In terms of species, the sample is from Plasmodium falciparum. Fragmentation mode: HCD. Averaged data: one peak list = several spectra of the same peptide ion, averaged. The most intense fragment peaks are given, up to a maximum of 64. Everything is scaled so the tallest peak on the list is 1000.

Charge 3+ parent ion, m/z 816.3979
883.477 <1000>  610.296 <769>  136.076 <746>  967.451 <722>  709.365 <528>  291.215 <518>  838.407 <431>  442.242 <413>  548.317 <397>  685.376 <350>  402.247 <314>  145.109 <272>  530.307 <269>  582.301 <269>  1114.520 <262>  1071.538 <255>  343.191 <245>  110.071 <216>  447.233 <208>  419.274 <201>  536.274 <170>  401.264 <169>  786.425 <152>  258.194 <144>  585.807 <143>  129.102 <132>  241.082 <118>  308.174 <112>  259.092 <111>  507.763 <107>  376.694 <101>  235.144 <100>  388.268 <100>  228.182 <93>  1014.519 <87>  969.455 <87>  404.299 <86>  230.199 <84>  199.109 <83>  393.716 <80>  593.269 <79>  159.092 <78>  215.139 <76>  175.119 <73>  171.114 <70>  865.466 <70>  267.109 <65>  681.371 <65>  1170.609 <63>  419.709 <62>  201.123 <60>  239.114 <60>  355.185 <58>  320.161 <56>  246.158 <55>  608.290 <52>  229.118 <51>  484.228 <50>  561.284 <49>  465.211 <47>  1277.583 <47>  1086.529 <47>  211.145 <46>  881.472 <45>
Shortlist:
1. (+144.10)-TSNYVEEFYVGMPTHEQK(+144.10) 99%
PTMs: an iTRAQ 4-plex tag on the N-terminus and an iTRAQ 4-plex tag on K18
Formula: C104[13C]6H163N25[15N]2O34S
Monoisotopic mass: 2446.1718 Da
Explained intensity: 87%
Bonds covered: 16 of 17
Source protein: T-cell immunomodulatory protein homolog (PFE1445c, Q8I3H7)
Position in protein: 620-637
Order not fixed by the main ion series: S2-N3
Annotated peaks: 291.215 (y1 +K(+144.10)); 419.274 (y2 +Q); 548.317 (y3 +E); 685.376 (y4 +H); 343.191 (y4^2); 786.425 (y5 +T); 393.716 (y5^2); 883.477 (y6 +P); 442.242 (y6^2); 1014.519 (y7 +M); 507.763 (y7^2); 1071.538 (y8 +G); 536.274 (y8^2); 1170.609 (y9 +V); 585.807 (y9^2); 246.158 (b1 +(+144.10)-T); 447.233 (b3 +SN); 610.296 (b4 +Y); 709.365 (b5 +V); 838.407 (b6 +E); 967.451 (b7 +E); 1114.520 (b8 +F); 1277.583 (b9 +Y); 401.264 (y2-H2O); 402.247 (y2-NH3); 530.307 (y3-H2O); 865.466 (y6-H2O); 593.269 (b4-NH3); 582.301 (a4); 681.371 (a5); 1086.529 (a8); 171.114 (internal-PT-CO); 199.109 (internal-PT); 201.123 (internal-VE-CO); 229.118 (internal-VE); 239.114 (internal-TH); 241.082 (internal-EE-H2O); 259.092 (internal-EE); 267.109 (internal-HE); 320.161 (internal-YVG); 465.211 (internal-PTHE); 110.071 (immonium H); 136.076 (immonium Y); 145.109 (whole tag)